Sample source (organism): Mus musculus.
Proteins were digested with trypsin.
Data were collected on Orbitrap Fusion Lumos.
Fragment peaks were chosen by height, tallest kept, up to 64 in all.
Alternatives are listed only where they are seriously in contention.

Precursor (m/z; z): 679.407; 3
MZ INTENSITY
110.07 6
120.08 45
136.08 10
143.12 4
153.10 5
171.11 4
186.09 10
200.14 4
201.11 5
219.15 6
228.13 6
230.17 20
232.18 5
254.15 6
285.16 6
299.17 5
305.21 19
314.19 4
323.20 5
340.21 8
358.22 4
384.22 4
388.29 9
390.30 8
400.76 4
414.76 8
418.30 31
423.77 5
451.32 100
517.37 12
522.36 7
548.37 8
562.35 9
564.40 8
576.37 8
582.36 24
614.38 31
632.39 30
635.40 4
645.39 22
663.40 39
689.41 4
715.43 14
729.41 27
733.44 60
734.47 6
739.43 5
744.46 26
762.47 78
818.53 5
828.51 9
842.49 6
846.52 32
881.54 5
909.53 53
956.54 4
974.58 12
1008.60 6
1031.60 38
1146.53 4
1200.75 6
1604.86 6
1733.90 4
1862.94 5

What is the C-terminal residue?
K = lysine.

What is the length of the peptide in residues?
The peptide has 13 residues.

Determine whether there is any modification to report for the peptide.
Yes; a TMTpro tag on the N-terminus and a TMTpro tag on K13.

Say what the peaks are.
451.32 y1 +K[TMTpro] | 582.36 y2 +M | 340.21 y3++ +P | 418.30 b1 +[TMTpro]-I | 517.37 b2 +V | 632.39 b3 +D | 733.44 b4 +T | 846.52 b5 +I | 974.58 b6 +Q | 1031.60 b7 +G | 614.38 b3-H2O | 715.43 b4-H2O | 828.51 b5-H2O | 390.30 a1 | 818.53 a5 | 143.12 internal GL-CO | 171.11 internal GL | 186.09 internal QG | 200.14 internal LN-CO | 228.13 internal LN | 285.16 internal GLN | 299.17 internal IQG | 384.22 internal GLNV | 305.21 whole tag

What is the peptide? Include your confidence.
- [TMTpro]-IVDTIQGLNVPMK[TMTpro] (prob. 0.99)

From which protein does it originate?
Nuclear pore complex protein Nup214 (Nup214, Q80U93), residues 80 to 92.